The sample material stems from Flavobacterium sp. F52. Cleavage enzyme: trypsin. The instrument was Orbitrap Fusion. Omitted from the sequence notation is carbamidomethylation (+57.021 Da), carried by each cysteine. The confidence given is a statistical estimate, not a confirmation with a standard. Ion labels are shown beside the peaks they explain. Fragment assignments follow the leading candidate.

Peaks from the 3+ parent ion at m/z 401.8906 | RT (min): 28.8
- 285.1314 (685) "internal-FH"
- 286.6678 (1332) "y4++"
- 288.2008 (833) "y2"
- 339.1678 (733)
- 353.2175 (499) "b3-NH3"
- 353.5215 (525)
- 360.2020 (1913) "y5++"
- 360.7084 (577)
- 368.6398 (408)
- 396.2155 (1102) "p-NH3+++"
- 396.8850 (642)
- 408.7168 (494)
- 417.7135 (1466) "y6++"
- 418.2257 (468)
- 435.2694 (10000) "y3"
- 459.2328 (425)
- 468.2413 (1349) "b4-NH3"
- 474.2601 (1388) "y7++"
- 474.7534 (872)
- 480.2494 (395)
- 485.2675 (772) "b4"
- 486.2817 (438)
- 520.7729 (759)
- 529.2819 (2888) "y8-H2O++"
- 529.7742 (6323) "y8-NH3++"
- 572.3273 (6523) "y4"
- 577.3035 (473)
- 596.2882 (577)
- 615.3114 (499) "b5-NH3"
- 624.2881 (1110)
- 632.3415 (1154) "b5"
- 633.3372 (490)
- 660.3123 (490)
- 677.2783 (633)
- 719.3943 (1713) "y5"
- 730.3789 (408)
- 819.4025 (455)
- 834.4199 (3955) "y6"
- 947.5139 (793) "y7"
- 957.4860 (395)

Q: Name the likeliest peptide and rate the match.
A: KQLDFHFLR
Probability: 99%

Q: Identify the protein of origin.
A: Ribonuclease R (rnr, A0AAC9D122, Flavobacterium anhuiense), residues 716 to 724.

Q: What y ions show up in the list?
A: y2, y3, y4, y5, y6 and y7.

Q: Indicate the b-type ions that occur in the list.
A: b4 and b5.

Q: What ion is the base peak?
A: m/z 435.2694 corresponds to y3, i.e. the last 3 residues (FLR), charge 1+.